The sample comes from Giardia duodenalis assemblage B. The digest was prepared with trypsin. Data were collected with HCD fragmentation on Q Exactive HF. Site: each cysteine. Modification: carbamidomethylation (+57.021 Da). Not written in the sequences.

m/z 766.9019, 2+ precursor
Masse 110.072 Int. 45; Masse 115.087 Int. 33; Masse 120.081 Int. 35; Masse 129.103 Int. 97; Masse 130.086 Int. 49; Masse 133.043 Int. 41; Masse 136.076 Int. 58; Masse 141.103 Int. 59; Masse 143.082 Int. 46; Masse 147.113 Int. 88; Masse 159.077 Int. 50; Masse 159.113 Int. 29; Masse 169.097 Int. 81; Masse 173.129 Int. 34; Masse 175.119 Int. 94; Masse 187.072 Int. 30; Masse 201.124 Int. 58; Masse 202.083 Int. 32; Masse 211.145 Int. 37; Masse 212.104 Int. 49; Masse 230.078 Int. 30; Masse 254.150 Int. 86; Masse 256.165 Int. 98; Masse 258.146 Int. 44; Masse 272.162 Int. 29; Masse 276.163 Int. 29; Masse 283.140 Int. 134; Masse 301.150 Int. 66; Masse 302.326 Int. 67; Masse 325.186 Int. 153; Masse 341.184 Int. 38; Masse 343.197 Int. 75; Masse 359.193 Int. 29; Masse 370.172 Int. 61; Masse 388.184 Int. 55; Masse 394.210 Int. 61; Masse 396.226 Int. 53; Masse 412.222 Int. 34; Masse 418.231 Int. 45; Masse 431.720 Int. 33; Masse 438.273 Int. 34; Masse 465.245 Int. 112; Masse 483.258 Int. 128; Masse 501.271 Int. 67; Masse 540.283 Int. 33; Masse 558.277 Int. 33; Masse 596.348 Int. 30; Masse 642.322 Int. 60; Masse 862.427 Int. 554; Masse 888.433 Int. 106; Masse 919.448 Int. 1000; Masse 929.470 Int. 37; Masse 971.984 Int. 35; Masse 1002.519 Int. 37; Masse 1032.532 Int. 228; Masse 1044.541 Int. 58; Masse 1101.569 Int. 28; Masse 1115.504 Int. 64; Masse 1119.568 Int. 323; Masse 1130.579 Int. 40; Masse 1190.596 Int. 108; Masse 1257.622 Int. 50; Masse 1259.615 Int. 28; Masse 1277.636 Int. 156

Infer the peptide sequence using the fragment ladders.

Precursor neutral mass is 1531.789 Da (m/z 766.9019, charge state 2+).

Starting from water plus a proton (19.018), the y series reads from the C-terminus:
y1 175.119: +156.101 = R
y2 276.163: +101.044 = T
y? 862.427: +586.264 = a gap that this step does not resolve
y? 919.448: +57.021 = G
y? 1032.532: +113.084 = L/I
y? 1119.568: +87.036 = S
y? 1190.596: +71.028 = A
y? 1277.636: +87.040 = S
Spacing between the final y ion and MH+: 255.16 = a gap that fits R + V (order open)

b-ion series, N-terminus onward, starting at 1.007 (a proton):
b2 143.082: +142.075 = a gap consistent with A + A
b3 256.165: +113.083 = L/I
b4 343.197: +87.032 = S
b6 501.271: +158.074 = a gap that fits A + S, or G + T (order open)
b? 1257.622: +756.351 = a gap that this step does not resolve
Gap between the last b ion and the whole peptide (MH+, less water): 257.16 = a gap that fits R + T (order open)

What the steps support is <142.075>LSASLG<586.264>TR; they leave the rest open. L is written for L/I.

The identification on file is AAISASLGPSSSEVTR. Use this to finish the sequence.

AA accounts for the 142.075 gap (calc. 142.074).
PSSSEV accounts for the 586.264 gap (calc. 586.260).
Its calculated mass is 1531.784 Da, and the precursor gives 1531.789.

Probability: 99%
Peak assignments: 175.119 -> y1+, 276.163 -> y2+, 862.427 -> y8+, 431.720 -> y8++, 919.448 -> y9+, 1032.532 -> y10+, 1119.568 -> y11+, 1190.596 -> y12+, 1277.636 -> y13+, 143.082 -> b2+, 256.165 -> b3+, 343.197 -> b4+, 501.271 -> b6+, 1257.622 -> b14+, 1101.569 -> y11-H2O+, 1259.615 -> y13-H2O+, 325.186 -> b4-H2O+, 396.226 -> b5-H2O+, 483.258 -> b6-H2O+, 596.348 -> b7-H2O+, 115.087 -> a2+, 159.077 -> SA internal, 173.129 -> IS-CO internal, 201.124 -> IS internal, 254.150 -> AIS-H2O internal, 258.146 -> SLG internal, 272.162 -> AIS internal, 359.193 -> ISAS internal